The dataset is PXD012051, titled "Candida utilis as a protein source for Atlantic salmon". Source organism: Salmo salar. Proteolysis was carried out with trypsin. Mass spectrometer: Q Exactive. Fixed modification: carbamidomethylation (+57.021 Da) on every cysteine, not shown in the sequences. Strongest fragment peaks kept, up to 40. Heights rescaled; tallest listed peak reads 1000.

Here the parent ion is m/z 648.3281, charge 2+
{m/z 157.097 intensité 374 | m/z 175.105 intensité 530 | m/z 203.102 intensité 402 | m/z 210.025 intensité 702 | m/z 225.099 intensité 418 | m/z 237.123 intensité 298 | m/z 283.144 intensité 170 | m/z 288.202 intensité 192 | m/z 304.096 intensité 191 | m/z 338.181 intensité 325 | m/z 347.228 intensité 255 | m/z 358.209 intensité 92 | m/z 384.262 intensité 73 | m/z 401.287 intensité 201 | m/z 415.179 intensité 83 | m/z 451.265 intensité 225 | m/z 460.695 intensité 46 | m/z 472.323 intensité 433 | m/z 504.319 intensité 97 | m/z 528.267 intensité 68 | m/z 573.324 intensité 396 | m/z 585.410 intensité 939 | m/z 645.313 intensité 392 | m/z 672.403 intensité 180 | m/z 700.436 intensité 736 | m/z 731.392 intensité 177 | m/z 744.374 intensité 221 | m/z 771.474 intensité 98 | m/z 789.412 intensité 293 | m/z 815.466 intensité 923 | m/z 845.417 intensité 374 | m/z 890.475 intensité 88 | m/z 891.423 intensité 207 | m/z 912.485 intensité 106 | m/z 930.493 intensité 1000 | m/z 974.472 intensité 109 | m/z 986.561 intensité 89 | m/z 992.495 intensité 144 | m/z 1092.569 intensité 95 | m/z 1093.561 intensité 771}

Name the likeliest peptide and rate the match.
TTYDN[Deamidated]DIALIR [0.99]

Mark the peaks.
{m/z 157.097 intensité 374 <?> | m/z 175.105 intensité 530 <a2> | m/z 203.102 intensité 402 <b2> | m/z 210.025 intensité 702 <?> | m/z 225.099 intensité 418 <?> | m/z 237.123 intensité 298 <?> | m/z 283.144 intensité 170 <?> | m/z 288.202 intensité 192 <y2> | m/z 304.096 intensité 191 <?> | m/z 338.181 intensité 325 <?> | m/z 347.228 intensité 255 <?> | m/z 358.209 intensité 92 <?> | m/z 384.262 intensité 73 <y3-NH3> | m/z 401.287 intensité 201 <y3> | m/z 415.179 intensité 83 <?> | m/z 451.265 intensité 225 <?> | m/z 460.695 intensité 46 <?> | m/z 472.323 intensité 433 <y4> | m/z 504.319 intensité 97 <?> | m/z 528.267 intensité 68 <?> | m/z 573.324 intensité 396 <?> | m/z 585.410 intensité 939 <y5> | m/z 645.313 intensité 392 <?> | m/z 672.403 intensité 180 <?> | m/z 700.436 intensité 736 <y6> | m/z 731.392 intensité 177 <?> | m/z 744.374 intensité 221 <?> | m/z 771.474 intensité 98 <?> | m/z 789.412 intensité 293 <?> | m/z 815.466 intensité 923 <y7> | m/z 845.417 intensité 374 <?> | m/z 890.475 intensité 88 <?> | m/z 891.423 intensité 207 <?> | m/z 912.485 intensité 106 <y8-H2O> | m/z 930.493 intensité 1000 <y8> | m/z 974.472 intensité 109 <?> | m/z 986.561 intensité 89 <?> | m/z 992.495 intensité 144 <?> | m/z 1092.569 intensité 95 <?> | m/z 1093.561 intensité 771 <y9>}

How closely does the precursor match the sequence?
The calculated m/z comes out at 648.3275, for an error of +0.9 ppm.